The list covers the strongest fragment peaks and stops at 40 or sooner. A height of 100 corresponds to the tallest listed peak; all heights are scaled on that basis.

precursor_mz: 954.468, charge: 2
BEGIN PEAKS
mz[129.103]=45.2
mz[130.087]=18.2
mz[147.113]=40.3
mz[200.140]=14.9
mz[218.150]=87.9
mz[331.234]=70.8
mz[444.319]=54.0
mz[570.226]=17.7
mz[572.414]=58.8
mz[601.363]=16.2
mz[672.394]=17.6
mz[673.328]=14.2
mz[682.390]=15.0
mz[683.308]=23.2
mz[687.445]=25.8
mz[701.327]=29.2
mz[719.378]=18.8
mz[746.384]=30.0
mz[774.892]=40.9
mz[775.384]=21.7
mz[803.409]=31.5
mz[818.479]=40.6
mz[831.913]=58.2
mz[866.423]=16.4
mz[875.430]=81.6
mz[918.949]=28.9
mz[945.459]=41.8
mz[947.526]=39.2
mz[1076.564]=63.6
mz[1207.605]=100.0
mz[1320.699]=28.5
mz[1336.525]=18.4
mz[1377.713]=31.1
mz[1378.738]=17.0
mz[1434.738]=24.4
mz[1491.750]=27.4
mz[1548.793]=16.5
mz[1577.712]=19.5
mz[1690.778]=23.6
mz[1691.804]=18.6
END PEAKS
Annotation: 129.103 y1-H2O, 130.087 y1-NH3, 147.113 y1, 200.140 y2-H2O, 218.150 y2, 331.234 y3, 444.319 y4, 570.226 b9-H2O, 572.414 y5, 673.328 a10, 683.308 b10-H2O, 687.445 y6, 701.327 b10, 746.384 y14++, 774.892 y15++, 803.409 y16++, 818.479 y7, 831.913 y17++, 866.423 y18-H2O++, 875.430 y18++, 918.949 y19++, 945.459 parent-H2O++, 947.526 y8, 1076.564 y9, 1207.605 y10, 1320.699 y11, 1336.525 b15, 1377.713 y12, 1434.738 y13, 1491.750 y14, 1548.793 y15, 1577.712 b17, 1690.778 b18
Interpretation: ASSGGGGGGLMEEMN[Deamidated]KLLAK
Probability: 99%
Modifications: deamidation on N15; Matched intensity: 91%; From protein: Ena/VASP-like protein (EVL, Q9UI08); Location: 258-277; Protein's organism: Homo sapiens; Neutral mass: 1906.921 Da; Residues the ladder does not order: none

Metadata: This sample is of Homo sapiens origin. Proteolysis: trypsin. Fragmentation type: HCD.